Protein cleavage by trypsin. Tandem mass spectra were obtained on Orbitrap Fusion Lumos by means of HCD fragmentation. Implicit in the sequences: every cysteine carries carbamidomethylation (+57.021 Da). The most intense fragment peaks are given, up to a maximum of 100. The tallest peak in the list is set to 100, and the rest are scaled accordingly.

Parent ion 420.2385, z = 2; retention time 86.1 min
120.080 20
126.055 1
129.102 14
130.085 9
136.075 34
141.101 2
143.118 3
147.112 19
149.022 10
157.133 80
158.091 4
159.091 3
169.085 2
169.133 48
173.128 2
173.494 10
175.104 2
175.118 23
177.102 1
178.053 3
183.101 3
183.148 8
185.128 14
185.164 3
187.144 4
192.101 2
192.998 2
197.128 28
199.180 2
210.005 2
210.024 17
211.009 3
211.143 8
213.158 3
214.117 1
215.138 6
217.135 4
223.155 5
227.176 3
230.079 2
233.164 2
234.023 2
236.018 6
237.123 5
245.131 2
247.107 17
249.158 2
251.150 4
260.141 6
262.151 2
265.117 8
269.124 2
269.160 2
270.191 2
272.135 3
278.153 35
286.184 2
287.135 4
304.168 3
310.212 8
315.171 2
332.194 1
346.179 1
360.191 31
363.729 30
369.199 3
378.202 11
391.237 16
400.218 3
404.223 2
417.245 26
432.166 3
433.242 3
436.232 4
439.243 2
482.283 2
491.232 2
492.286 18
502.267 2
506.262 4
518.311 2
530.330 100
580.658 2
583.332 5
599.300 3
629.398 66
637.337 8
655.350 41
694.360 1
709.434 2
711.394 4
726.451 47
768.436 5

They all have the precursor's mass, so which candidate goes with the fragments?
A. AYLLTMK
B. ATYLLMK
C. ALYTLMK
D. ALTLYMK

C; ALYTLMK.

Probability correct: 0.99
What each peak is:
y1-H2O: 129.102
y1-NH3: 130.085
Imm-Y: 136.075
y1: 147.112
a2: 157.133
b2: 185.128
y2-H2O: 260.141
y2: 278.153
TLM internal: 346.179
LYT-H2O internal: 360.191
LYT internal: 378.202
y3: 391.237
y4: 492.286
y5-H2O: 637.337
y5: 655.350
y6: 768.436
Further peaks fit a co-eluting peptide: IPVIIER (2+), giving y1 175.118, b2 211.143, b3 310.212, y3 417.245, y4 530.330, y5 629.398, y6 726.451